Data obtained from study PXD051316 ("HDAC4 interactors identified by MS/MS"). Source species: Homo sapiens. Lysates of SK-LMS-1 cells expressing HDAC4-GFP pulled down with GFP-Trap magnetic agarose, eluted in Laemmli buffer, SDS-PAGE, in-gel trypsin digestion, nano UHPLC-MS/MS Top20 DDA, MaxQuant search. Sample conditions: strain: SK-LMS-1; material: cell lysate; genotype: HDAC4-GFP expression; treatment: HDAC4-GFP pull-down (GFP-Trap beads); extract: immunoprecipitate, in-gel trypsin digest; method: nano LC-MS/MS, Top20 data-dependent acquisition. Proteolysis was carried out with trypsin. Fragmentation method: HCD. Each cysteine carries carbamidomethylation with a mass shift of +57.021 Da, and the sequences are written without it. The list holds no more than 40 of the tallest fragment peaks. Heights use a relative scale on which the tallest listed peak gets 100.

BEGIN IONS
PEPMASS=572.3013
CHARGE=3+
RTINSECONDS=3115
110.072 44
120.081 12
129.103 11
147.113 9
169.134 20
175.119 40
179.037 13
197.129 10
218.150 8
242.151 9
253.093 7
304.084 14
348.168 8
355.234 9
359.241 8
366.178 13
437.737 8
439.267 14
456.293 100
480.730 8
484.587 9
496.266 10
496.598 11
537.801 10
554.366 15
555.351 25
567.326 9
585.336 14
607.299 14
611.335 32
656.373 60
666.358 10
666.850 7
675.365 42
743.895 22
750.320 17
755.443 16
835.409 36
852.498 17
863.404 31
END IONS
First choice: not identified